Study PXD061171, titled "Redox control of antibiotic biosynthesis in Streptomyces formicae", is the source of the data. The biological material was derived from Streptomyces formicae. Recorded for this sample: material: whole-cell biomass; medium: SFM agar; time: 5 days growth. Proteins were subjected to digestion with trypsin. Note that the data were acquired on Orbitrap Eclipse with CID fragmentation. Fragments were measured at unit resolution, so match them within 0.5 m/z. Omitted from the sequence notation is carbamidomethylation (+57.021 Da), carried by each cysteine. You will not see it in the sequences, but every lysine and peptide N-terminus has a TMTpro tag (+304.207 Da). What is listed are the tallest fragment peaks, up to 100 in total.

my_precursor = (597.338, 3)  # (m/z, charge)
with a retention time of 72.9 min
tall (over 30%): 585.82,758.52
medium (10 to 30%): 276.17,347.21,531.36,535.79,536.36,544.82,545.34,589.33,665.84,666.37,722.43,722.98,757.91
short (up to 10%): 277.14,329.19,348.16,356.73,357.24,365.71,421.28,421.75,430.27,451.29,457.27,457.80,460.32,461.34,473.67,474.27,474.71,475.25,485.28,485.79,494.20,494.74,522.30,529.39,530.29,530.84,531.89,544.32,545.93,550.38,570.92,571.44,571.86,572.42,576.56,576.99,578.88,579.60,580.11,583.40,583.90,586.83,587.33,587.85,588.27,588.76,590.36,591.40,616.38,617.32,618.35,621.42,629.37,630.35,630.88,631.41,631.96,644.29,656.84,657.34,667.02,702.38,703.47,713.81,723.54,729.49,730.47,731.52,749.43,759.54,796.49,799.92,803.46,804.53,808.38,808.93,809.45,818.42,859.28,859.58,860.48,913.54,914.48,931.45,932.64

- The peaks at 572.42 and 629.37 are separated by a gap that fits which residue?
  gap=56.95; residue=glycine (G); residue mass=57.02

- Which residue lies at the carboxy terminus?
  It is arginine (R).

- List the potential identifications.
  GPLGTEQTLELATR
Confidence: 99%
Other possibilities: none close

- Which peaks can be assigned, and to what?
  - 276.17: y(2)
- 347.21: y(3)
- 460.32: y(4)
- 589.33: y(5)
- 702.38: y(6)
- 803.46: y(7)
- 931.45: y(8)
- 530.84: y(9) 2+
- 572.42: b(3)
- 629.37: b(4)
- 730.47: b(5)
- 544.82: b(8) 2+
- 665.84: b(10) 2+
- 722.43: b(11) 2+
- 757.91: b(12) 2+
- 535.79: b(8)-H2O 2+
- 461.34: y(4) M+1
- 590.36: y(5) M+1
- 731.52: b(5) M+1

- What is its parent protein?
  Mycothiol-dependent maleylpyruvate isomerase metal-binding domain-containing protein (KY5_4139c, A0A291QCD9), residues 126 to 139.

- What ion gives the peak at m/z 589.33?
  m/z 589.33 is due to y(5), that is, the last 5 residues (ELATR), charge 1+.

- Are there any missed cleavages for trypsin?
  No missed cleavages.

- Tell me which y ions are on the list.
  y2, y3, y4, y5, y6, y7, y8 and y9.